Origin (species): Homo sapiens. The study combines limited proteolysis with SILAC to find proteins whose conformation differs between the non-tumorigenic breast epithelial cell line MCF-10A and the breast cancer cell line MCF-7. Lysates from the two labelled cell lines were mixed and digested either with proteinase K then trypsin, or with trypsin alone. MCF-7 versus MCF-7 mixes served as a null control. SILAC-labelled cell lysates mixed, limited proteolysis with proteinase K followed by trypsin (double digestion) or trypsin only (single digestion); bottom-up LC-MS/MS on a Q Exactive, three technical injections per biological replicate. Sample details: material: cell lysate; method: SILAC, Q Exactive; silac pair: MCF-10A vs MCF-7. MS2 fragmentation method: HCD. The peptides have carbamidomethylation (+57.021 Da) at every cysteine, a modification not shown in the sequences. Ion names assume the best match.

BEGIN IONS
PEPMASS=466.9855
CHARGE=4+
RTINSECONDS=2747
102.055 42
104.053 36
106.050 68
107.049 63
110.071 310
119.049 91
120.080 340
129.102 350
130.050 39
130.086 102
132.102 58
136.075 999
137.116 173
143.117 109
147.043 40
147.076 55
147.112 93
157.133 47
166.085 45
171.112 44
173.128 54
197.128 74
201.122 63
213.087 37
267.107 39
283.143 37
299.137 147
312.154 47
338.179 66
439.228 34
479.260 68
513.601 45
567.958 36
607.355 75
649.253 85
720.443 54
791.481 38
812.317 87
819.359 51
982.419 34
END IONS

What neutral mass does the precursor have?
With 1.00728 as the proton mass, (m/z − 1.00728) × 4 = 1863.913 Da.

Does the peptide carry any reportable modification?
No modification to report.

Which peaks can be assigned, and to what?
136.075 -> imm(Y); 129.102 -> y1-H2O; 120.080 -> imm(F); 299.137 -> a2; 143.117 -> int. VA-CO; 130.086 -> y1-NH3; 147.112 -> y1; 607.355 -> y5; 479.260 -> y4; 201.122 -> y2-NH3; 720.443 -> y6; 513.601 -> y13 3+; 171.112 -> int. VA; 791.481 -> y7; 567.958 -> y14 3+

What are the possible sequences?
YYFDRDDVALKNFAK (99%)

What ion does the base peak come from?
The identity of the m/z 136.075 peak is imm(Y): the immonium ion of tyrosine.